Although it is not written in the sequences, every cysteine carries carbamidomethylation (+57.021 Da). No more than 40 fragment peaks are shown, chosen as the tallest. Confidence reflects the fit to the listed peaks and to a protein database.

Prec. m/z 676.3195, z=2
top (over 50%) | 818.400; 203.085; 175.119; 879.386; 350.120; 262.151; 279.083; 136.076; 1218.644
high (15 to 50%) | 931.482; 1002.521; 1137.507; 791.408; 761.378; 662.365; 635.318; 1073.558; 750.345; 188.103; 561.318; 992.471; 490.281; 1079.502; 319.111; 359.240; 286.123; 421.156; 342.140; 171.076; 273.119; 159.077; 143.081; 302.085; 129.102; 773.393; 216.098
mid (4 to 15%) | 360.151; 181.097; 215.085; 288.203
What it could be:
* M[Oxidation]MAALGPISSDSR, 55%
* MM[Oxidation]AALGPISSDSR, 45%
These differ only in where the modification sits.
Precursor neutral mass: 1350.624 Da
Fragment ions for the leading candidate:
143.081  internal-AA
175.119  y1
203.085  internal-MA
215.085  b2-CH4SO
262.151  y2
279.083  b2
286.123  b3-CH4SO
350.120  b3
360.151  y3-NH3
421.156  b4
761.378  y7
818.400  y8
931.482  y9
1002.521  y10
1073.558  y11

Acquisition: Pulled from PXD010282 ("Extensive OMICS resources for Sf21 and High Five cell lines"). Species listed for the study: Spodoptera frugiperda and Trichoplusia ni. Recorded for this sample: strain: Sf21; material: cells; extract: tryptic peptides, high pH reversed-phase prefractionated; method: MaxQuant Andromeda peak list, HCD FTMS. Proteolysis was carried out with trypsin. Note that fragments of known charge are reported as if singly charged.